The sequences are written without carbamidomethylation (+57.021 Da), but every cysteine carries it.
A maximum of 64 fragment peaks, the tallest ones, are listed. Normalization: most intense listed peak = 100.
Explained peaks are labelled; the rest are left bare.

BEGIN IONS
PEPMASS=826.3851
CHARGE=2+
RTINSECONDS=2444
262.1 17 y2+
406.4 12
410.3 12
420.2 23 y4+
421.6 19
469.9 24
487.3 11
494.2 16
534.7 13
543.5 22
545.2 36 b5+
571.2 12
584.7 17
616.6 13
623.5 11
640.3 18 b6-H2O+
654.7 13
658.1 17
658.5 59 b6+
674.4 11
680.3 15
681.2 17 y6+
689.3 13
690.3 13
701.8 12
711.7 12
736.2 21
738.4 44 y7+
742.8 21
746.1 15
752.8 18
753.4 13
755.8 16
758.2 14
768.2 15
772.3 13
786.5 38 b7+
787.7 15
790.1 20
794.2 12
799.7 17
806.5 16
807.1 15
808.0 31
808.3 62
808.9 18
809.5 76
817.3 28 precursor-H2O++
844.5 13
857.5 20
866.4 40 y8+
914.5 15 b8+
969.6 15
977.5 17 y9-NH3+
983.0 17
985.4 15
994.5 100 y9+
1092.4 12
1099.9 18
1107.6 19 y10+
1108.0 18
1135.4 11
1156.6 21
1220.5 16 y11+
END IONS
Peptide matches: {"SSEQLLQQGNM[Oxidation]SASR": "very high"}
PTMs: oxidation on M11
Precursor error: -4.5 ppm
Explained intensity: 36%
Bond coverage: 8 of 14
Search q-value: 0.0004
Protein's organism: Prymnesium parvum
Measured neutral mass: 1650.756 Da
Stretches of unproven order: S1-Q4, N10-M11, S12-A13, S14-R15

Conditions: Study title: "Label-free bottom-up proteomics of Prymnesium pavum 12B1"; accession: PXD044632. The material is from Prymnesium parvum. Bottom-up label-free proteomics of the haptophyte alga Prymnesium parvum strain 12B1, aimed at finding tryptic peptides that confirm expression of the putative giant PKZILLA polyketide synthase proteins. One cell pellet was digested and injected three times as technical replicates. Recorded for this sample: strain: 12B1; material: lyophilized cell pellet; extract: tryptic peptides (urea/SDS lysate). Peptides were produced with trypsin as the protease. How were the spectra acquired? On Orbitrap Fusion, using CID. Fragments were measured at unit resolution, so match them within 0.5 m/z.